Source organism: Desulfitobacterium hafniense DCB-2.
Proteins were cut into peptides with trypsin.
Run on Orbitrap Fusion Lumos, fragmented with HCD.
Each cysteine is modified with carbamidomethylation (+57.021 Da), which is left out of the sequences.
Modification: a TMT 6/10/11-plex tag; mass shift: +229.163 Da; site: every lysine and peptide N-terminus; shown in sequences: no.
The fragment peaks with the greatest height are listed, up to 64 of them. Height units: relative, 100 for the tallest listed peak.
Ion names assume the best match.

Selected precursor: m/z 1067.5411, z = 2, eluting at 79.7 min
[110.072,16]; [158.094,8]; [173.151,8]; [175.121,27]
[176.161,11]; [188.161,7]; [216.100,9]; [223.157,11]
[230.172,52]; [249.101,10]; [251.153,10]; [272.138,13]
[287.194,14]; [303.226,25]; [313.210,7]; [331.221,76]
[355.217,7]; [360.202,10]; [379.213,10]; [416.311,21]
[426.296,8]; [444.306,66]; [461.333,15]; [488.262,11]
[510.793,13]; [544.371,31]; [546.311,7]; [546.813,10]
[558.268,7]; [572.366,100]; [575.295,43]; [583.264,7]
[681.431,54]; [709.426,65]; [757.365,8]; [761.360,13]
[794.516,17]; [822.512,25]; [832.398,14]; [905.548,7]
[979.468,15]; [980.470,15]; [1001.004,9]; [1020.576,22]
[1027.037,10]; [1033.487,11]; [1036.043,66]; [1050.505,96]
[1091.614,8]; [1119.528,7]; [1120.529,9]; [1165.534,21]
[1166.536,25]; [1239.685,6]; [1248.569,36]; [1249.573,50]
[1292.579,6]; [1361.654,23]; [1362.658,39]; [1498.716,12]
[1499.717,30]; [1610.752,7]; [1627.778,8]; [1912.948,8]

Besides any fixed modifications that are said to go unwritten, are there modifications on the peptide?
Yes, the peptide is modified: oxidation on M6.

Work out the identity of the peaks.
110.072 is Imm-H, 158.094 is y1-NH3, 175.121 is y1, 216.100 is internal SQ, 223.157 is internal HL-CO, 230.172 is tag ion, 251.153 is internal HL, 272.138 is y2-NH3, 303.226 is a1, 331.221 is b1, 360.202 is y3, 379.213 is internal LQH, 416.311 is a2, 426.296 is b2-H2O, 444.306 is b2, 488.262 is y4, 544.371 is a3, 558.268 is y5-NH3, 572.366 is b3, 575.295 is y5, 681.431 is a4, 709.426 is b4, 761.360 is y7, 794.516 is a5, 822.512 is b5, 832.398 is y8, 905.548 is b6-CH4SO, 979.468 is y9, 980.470 is y9 isotope, 1020.576 is b7-CH4SO, 1033.487 is y10-NH3, 1050.505 is y10, 1091.614 is b8-CH4SO, 1165.534 is y11, 1166.536 is y11 isotope, 1248.569 is y12-CH4SO, 1249.573 is y12-CH4SO isotope, 1361.654 is y13-CH4SO, 1498.716 is y14-CH4SO

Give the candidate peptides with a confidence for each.
TLQHLM(+15.99)DAFAGESQANR
Conf.: 99%

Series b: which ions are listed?
b1, b2, b3, b4 and b5.